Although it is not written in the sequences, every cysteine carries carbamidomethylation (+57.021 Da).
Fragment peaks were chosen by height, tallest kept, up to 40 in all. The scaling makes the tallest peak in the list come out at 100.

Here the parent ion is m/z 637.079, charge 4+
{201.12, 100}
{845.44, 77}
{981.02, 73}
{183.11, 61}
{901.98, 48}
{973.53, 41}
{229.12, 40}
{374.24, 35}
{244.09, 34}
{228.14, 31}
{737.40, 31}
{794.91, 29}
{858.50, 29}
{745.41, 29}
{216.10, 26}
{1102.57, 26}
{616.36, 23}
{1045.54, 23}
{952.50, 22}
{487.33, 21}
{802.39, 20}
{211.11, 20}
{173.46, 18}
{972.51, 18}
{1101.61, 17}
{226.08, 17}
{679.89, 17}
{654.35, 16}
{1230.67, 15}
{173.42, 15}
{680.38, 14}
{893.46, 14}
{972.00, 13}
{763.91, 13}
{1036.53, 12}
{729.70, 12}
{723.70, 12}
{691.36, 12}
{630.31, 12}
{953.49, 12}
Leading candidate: EVINEGTLTDDKEKDLEEIGGLK 0.99
Modifications: none | Formula: C108H181N27O43 | Monoisotopic mass: 2544.2807 Da | Bonds covered: 17 of 22 | From protein: Autotransporter beta-domain protein (HMPREF0397_1283, D5RDJ8) | Organism: Fusobacterium nucleatum | Measured neutral mass: 2544.287 Da | Residues the ladder does not order: E1-V2, G20-K23
Marked peaks: 374.24 = y4, 487.33 = y5, 745.41 = y7, 858.50 = y8, 973.53 = y9, 1101.61 = y10, 1230.67 = y11, 679.89 = y12^2, 737.40 = y13^2, 794.91 = y14^2, 845.44 = y15^2, 901.98 = y16^2, 952.50 = y17^2, 981.02 = y18^2, 654.35 = y18^3, 1045.54 = y19^2, 1102.57 = y20^2, 229.12 = b2, 893.46 = y16-NH3^2, 972.00 = y18-H2O^2, 972.51 = y18-NH3^2, 1036.53 = y19-H2O^2, 211.11 = b2-H2O, 201.12 = a2, 216.10 = int NE-CO, 226.08 = int NE-H2O, 228.14 = int IN, 244.09 = int NE

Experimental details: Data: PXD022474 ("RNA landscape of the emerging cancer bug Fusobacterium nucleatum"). In terms of species, the sample is from Fusobacterium nucleatum subsp. nucleatum ATCC 23726. Sample details: strain: ATCC 23726. The enzyme used for digestion was trypsin. Acquisition: HCD on Orbitrap Fusion.